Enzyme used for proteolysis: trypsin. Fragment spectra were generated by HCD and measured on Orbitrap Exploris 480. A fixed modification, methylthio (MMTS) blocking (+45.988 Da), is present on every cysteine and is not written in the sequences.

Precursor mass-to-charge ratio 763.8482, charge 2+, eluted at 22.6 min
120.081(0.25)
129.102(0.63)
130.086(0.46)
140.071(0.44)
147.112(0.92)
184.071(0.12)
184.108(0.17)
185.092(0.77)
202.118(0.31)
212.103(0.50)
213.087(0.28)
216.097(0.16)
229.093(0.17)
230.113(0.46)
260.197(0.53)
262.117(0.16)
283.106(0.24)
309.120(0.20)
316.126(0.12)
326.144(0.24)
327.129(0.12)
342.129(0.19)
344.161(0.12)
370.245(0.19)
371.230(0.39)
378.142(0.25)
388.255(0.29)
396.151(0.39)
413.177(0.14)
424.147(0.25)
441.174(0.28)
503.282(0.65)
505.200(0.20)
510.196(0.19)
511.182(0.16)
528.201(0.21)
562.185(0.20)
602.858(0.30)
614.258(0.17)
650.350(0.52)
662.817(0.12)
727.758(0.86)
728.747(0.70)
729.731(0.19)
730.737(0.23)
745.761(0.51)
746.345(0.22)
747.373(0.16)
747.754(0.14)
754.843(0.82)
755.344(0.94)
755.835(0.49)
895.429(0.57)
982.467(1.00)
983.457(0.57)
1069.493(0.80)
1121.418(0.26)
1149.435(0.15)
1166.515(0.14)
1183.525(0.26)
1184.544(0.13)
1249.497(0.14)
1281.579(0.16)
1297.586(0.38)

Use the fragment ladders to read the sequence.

Neutral mass 1525.682 Da (precursor m/z 763.8482, 2+).

The y ladder begins at 19.018 (water plus a proton) and is read from the C-terminus:
y1 147.112: +128.094 = K
y2 260.197: +113.085 = L/I
y3 388.255: +128.058 = Q
y4 503.282: +115.027 = D
y5 650.350: +147.068 = F
y7 895.429: +245.079 = a gap that fits M + N (order open)
y8 982.467: +87.038 = S
y9 1069.493: +87.026 = S
y10 1183.525: +114.032 = N
y11 1297.586: +114.061 = N
From the final y ion to the full peptide (MH+): 229.10 = a gap that fits Q + T (order open)

b series from the N-terminal end, starting value H+ (1.007):
b2 230.113: +229.106 = a gap that fits Q + T (order open)
b3 344.161: +114.048 = N

Sequence with mass gaps: {229.106}NNSS{245.079}FDQLK. L = Leu or Ile.

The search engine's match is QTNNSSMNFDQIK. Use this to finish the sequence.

QT accounts for the 229.106 gap (calc. 229.106).
MN accounts for the 245.079 gap (calc. 245.083).
Calculated mass 1525.683 Da; observed 1525.682 Da.

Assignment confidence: 0.99
Assigned peaks: 120.081 is F immonium | 129.102 is y1-H2O | 130.086 is y1-NH3 | 147.112 is y1 | 202.118 is a2 | 212.103 is b2-H2O | 213.087 is b2-NH3 | 216.097 is internal TN | 229.093 is internal NN | 230.113 is b2 | 260.197 is y2 | 262.117 is internal NF | 316.126 is internal NNS | 326.144 is b3-H2O | 327.129 is b3-NH3 | 344.161 is b3 | 370.245 is y3-H2O | 371.230 is y3-NH3 | 388.255 is y3 | 441.174 is b4-NH3 | 503.282 is y4 | 505.200 is internal NFDQ | 528.201 is b5-NH3 | 614.258 is b6-H2O | 650.350 is y5 | 747.373 is y6-NH3 | 754.843 is precursor-H2O^2+ | 755.344 is precursor-NH3^2+ | 895.429 is y7 | 982.467 is y8 | 1069.493 is y9 | 1121.418 is b10-H2O | 1166.515 is y10-NH3 | 1183.525 is y10 | 1249.497 is b11-H2O | 1297.586 is y11